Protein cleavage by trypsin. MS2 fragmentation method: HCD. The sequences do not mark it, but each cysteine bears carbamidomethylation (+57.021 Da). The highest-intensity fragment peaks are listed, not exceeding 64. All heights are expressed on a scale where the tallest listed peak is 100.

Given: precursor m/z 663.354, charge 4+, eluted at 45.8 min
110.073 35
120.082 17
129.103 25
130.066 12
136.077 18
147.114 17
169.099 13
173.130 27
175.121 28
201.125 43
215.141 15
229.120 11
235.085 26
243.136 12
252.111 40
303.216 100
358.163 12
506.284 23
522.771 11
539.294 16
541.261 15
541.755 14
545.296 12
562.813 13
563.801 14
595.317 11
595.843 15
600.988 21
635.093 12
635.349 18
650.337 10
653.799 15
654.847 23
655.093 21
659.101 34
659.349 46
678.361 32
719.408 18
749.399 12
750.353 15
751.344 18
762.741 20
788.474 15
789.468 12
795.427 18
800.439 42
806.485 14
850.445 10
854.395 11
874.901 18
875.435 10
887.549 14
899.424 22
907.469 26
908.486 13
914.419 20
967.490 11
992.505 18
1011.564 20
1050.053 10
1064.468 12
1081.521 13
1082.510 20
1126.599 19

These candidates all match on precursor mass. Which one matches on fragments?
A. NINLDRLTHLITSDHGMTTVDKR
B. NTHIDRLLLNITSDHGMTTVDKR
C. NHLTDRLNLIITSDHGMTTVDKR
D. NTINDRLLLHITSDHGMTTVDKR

Option C, NHLTDRLNLIITSDHGMTTVDKR. Matched fragment ions of the b and y series: 9 for A, 8 for B, 11 for C and 8 for D.

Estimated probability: 99%
Fragment ions: [(175.121, "y1 +R"), (303.216, "y2 +K"), (719.408, "y6"), (907.469, "y8 +GM"), (522.771, "y9 2+ +H"), (762.741, "y20 3+"), (800.439, "y21 3+ +L"), (252.111, "b2 +NH"), (539.294, "b9 2+"), (595.843, "b10 2+ +I"), (600.988, "b16 3+"), (678.361, "b18 3+ +MT"), (235.085, "b2-NH3"), (795.427, "b14-NH3 2+"), (659.101, "parent-NH3 4+"), (110.073, "immonium H"), (659.349, "parent-NH3 4+ 13C")]